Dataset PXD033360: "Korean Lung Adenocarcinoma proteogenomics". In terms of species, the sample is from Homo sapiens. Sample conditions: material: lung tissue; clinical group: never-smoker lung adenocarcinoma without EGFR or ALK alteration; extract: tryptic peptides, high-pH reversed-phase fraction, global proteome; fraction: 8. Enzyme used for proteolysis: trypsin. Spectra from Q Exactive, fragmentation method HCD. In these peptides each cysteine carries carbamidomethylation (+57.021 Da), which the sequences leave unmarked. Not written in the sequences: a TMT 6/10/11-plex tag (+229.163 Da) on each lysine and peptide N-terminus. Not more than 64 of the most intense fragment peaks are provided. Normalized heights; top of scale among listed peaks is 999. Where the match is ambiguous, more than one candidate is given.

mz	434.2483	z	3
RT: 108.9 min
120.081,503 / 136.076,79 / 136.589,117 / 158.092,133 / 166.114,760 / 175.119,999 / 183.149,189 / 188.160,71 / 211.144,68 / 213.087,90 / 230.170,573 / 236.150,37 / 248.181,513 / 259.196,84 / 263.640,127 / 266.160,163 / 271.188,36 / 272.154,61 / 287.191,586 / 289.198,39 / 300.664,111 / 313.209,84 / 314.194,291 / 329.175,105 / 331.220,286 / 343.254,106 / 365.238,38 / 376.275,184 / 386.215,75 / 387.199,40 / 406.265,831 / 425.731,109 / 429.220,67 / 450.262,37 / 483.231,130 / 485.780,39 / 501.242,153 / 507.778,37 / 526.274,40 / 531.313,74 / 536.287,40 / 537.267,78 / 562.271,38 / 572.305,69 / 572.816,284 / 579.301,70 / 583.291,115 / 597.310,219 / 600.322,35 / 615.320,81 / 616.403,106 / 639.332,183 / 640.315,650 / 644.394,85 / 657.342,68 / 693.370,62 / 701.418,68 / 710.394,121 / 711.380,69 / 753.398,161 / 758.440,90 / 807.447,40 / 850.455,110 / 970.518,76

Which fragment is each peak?
y1 175.119 | y2 331.220 | y2++ 166.114 | y4++ 272.154 | y5 600.322 | y5++ 300.664 | y6 657.342 | y6++ 329.175 | y9++ 507.778 | b1 287.191 | b3 531.313 | b4 644.394 | b5 701.418 | b6 758.440 | b8 970.518 | y1-NH3 158.092 | y2-H2O 313.209 | y2-NH3 314.194 | y3-NH3 429.220 | y4-NH3 526.274 | y4-NH3++ 263.640 | y5-NH3 583.291 | y6-H2O 639.332 | y6-NH3 640.315 | y7-NH3 753.398 | y8-NH3 850.455 | y8-NH3++ 425.731 | a1 259.196 | a2 406.265 | a4 616.403 | int PL-CO 183.149 | int PL 211.144 | int PD 213.087 | int PLGGPD 537.267 | immonium F 120.081 | cleaved tag 230.170

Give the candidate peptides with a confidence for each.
{"GFPLGGPDRR": "almost certain, 99%"}

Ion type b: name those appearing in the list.
b1, b3, b4, b5, b6 and b8.

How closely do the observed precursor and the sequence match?
theoretical_mz=434.2490; error=-1.5 ppm.

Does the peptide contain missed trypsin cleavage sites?
The missed-cleavage count is 1, with no cut after R9.

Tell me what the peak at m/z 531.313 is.
Peak at m/z 531.313, assigned b3: the first 3 residues (GFP), charge 1+.